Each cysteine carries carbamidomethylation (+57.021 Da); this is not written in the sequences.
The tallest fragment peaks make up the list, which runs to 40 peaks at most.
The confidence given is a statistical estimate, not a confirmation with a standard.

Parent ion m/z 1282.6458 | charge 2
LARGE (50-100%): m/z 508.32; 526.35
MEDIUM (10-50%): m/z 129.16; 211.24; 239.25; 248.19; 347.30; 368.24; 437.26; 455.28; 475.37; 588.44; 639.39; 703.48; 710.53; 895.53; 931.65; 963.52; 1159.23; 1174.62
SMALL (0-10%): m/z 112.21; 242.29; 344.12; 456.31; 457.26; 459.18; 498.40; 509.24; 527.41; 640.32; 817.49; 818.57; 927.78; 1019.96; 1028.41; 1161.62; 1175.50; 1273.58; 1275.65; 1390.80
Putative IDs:
  (+26)-VLESAIANAEHNDGADIDDLKVTK [good, 90%]
PTMs: an acetaldehyde adduct on the N-terminus; Precursor error: +0.2 ppm; Explained intensity: 94%; Neutral mass: 2563.277 Da; Stretches of unproven order: V1-L2, N8-A9, E10-H11, G14-D16, T23-K24
Identified fragments: 248.19 y2, 347.30 y3, 475.37 y4, 588.44 y5, 703.48 y6, 818.57 y7, 931.65 y8, 1174.62 y11, 963.52 y18++, 1019.96 y19++, 239.25 b2, 368.24 b3, 455.28 b4, 526.35 b5, 639.39 b6, 710.53 b7, 895.53 b9, 1161.62 b11, 1275.65 b12, 1390.80 b13, 817.49 b16++, 1159.23 b22++, 129.16 y1-H2O, 437.26 b4-H2O, 508.32 b5-H2O, 211.24 a2, 498.40 a5, 1273.58 p-H2O++, 456.31 b4 iso1, 509.24 b5-H2O iso1, 527.41 b5 iso1, 640.32 b6 iso1, 1175.50 y11 iso1

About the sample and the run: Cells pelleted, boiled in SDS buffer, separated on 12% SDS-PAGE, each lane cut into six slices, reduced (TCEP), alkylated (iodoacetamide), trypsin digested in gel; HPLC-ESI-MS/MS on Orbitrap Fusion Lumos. The sample: organism: Salmonella enterica serovar Typhimurium; material: cells; medium: M9CA medium with glucose. Protease for the digest: trypsin. Spectra from Orbitrap Fusion Lumos. Fragment masses are of low resolution, good to about 0.5 m/z.